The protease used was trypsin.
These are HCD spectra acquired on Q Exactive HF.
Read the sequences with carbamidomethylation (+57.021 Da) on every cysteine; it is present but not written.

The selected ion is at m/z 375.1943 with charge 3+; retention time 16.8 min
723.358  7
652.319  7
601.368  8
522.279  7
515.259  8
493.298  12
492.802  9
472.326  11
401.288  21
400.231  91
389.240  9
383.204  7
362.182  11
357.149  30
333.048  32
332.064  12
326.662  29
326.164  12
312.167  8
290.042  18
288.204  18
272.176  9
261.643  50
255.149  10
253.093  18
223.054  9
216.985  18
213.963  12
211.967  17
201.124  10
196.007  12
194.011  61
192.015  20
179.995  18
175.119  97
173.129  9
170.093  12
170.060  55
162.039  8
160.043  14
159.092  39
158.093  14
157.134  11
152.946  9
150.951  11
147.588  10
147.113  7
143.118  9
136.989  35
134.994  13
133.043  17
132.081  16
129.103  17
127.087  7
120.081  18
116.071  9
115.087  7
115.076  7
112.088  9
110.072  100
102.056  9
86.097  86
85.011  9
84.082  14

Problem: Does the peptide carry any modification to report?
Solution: No modifications to list.

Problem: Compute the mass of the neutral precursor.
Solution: In daltons, 1122.561, from (m/z − 1.00728) × 3.

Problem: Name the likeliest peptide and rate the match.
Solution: WLTAHDPGAR
Est. probability: 99%

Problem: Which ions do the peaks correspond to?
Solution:
110.072  Imm-H
175.119  y1
400.231  y4
86.097  Imm-L/I
159.092  Imm-W
326.662  y6^2
158.093  y1-NH3
362.182  y7^2
112.088  Imm-R-NH3
272.176  a2
515.259  y5
723.358  y7
652.319  y6

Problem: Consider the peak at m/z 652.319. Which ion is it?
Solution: The peak at m/z 652.319 is assigned to y6, which represents the last 6 residues (HDPGAR), charge 1+.